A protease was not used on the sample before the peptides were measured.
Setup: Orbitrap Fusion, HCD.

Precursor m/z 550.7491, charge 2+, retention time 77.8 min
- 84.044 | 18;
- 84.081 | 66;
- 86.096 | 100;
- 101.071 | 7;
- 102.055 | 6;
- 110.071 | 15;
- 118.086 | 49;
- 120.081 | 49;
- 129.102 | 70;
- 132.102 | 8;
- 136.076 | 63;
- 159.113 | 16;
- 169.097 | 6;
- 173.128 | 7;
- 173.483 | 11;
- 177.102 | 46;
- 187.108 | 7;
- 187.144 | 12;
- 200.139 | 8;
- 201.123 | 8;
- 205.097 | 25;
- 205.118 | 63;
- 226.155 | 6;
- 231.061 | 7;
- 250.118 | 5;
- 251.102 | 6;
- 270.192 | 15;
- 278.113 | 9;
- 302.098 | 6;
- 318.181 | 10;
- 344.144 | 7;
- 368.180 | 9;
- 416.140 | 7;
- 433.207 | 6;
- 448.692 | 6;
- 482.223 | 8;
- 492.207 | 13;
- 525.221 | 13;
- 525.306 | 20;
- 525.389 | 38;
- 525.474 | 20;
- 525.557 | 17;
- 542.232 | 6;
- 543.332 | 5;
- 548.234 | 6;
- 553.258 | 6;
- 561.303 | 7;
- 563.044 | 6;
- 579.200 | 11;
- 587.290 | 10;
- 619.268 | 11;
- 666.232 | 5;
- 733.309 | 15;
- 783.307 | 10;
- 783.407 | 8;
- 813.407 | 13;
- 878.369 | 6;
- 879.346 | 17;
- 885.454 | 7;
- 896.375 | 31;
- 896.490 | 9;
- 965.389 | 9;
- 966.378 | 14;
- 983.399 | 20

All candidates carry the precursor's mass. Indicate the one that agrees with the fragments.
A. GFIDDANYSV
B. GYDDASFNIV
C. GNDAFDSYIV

Best fit: A

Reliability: 99%
Assigned peaks: imm. L/I 86.096 | y1 118.086 | imm. F 120.081 | imm. Y 136.076 | a2 177.102 | y2-H2O 187.108 | b2 205.097 | y2 205.118 | DD internal 231.061 | NY-CO internal 250.118 | YS internal 251.102 | NY internal 278.113 | DDA internal 302.098 | b3 318.181 | IDD internal 344.144 | y3 368.180 | DDAN internal 416.140 | b4 433.207 | y4 482.223 | p-NH3 2+ 542.232 | b5 548.234 | y5 553.258 | b6 619.268 | b7 733.309 | y7 783.307 | b8-H2O 878.369 | b8-NH3 879.346 | b8 896.375 | b9-H2O 965.389 | b9-NH3 966.378 | b9 983.399